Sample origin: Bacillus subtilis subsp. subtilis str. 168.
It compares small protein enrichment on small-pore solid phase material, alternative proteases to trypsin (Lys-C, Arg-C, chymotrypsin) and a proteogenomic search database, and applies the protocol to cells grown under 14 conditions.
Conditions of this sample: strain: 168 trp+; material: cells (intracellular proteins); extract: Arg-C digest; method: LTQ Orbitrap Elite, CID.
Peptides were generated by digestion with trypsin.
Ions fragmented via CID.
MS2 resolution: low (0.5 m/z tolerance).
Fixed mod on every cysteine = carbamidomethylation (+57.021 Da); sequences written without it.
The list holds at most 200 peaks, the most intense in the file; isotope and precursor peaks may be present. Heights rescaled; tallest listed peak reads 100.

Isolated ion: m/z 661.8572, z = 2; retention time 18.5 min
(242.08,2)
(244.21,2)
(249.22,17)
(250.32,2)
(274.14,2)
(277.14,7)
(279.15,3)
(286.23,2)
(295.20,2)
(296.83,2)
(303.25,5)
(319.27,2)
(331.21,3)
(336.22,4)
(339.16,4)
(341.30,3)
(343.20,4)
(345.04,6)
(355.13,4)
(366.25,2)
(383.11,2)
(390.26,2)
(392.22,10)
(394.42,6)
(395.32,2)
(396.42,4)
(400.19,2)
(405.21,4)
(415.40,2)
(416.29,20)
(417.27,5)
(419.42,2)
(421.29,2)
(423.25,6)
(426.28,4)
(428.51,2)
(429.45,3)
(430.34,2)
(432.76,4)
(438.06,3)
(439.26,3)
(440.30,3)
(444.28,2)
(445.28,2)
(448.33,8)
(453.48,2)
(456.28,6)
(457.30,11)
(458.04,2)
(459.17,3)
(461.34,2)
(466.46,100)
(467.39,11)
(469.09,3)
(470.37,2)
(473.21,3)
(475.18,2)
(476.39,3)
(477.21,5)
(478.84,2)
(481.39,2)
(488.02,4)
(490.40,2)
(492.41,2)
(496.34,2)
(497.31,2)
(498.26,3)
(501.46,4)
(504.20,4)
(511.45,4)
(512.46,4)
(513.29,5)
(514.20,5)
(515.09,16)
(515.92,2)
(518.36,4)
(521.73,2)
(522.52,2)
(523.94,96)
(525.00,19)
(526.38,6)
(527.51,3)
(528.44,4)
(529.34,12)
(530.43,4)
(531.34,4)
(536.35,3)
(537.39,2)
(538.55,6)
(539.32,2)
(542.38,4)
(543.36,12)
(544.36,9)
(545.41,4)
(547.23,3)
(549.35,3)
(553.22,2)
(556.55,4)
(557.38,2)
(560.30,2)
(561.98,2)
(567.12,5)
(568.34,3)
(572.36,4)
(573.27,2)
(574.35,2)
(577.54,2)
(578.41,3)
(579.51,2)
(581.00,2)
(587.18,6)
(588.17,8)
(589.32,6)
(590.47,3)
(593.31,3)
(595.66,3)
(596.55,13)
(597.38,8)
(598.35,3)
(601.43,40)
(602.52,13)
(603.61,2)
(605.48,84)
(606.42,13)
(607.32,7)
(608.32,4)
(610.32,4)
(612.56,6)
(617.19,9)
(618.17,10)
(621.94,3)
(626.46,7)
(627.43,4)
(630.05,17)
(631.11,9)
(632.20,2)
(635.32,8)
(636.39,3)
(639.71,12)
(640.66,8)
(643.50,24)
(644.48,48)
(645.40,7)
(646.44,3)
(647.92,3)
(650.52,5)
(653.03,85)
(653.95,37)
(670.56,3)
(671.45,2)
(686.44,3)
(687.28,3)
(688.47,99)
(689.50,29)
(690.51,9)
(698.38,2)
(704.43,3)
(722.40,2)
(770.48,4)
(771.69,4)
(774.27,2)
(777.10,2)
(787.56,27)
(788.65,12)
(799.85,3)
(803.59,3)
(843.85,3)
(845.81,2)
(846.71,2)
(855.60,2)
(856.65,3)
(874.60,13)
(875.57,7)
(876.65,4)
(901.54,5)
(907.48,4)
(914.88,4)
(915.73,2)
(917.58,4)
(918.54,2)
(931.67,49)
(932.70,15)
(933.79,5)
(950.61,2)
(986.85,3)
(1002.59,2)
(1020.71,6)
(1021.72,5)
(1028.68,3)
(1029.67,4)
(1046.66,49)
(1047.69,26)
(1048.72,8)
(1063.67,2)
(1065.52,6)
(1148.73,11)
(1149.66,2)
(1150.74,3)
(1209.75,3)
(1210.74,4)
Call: IYDGSVSGKLQR
Probability: 99%
Could also be: nothing close
Modified residues: none | Elemental formula: C57H95N17O19 | Precursor mass error: +0.6 ppm | Matched intensity: 54% | Bond coverage: 10 of 11 | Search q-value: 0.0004 | Species: Bacillus subtilis | Precursor neutral mass: 1321.700 Da
Assignments:
249.22	a2
277.14	b2
303.25	y2
392.22	b3
416.29	y3
417.27	y3 M+1
457.30	y9-H2O^2
466.46	y9^2
515.09	y10-H2O^2
523.94	y10^2
536.35	b5
596.55	y11-H2O^2
601.43	y5
602.52	y5 M+1
605.48	y11^2
635.32	b6
636.39	b6 M+1
653.03	precursor-H2O^2
688.47	y6
689.50	y6 M+1
704.43	b7-H2O
722.40	b7
787.56	y7
788.65	y7 M+1
874.60	y8
875.57	y8 M+1
907.48	b9
931.67	y9
932.70	y9 M+1
1002.59	b10-H2O
1046.66	y10
1047.69	y10 M+1
1148.73	b11
1149.66	b11 M+1